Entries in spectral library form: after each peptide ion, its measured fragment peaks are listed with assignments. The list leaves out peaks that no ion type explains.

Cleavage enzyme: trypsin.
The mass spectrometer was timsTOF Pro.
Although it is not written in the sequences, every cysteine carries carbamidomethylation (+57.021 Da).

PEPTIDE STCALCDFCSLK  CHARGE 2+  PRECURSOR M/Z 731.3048
331.104	188 (b3-H2O+)
345.154	99 (internal-CAL)
347.228	98 (y3+)
349.113	104 (b3+)
402.140	52 (b4-H2O+)
420.152	326 (b4+)
423.126	81 (internal-CDF)
507.253	198 (y4+)
515.226	60 (b5-H2O+)
521.730	66 (y8++)
533.232	93 (b5+)
628.757	31 (y10-NH3++)
629.259	43 (y10-NH3++ iso1)
637.266	357 (y10++)
637.766	368 (y10++ iso1)
654.320	233 (y5+)
687.789	95 (y11++)
722.297	195 (parent-H2O++)
769.347	331 (y6+)
911.369	28 (y7-H2O+)
929.372	999 (y7+)
1042.455	601 (y8+)
1113.492	436 (y9+)
1273.522	211 (y10+)
ID confidence: very high

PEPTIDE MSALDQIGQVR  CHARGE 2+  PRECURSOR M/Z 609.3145
272.099	109 (b3-H2O+)
274.187	58 (y2+)
385.218	58 (y3-NH3+)
427.222	57 (internal-QIGQ)
459.261	120 (y4+)
518.218	149 (b5+)
572.346	375 (y5+)
683.377	55 (y6-NH3+)
700.402	620 (y6+)
798.407	133 (y7-NH3+)
815.427	999 (y7+)
928.510	453 (y8+)
999.543	175 (y9+)
1086.581	148 (y10+)
ID confidence: very high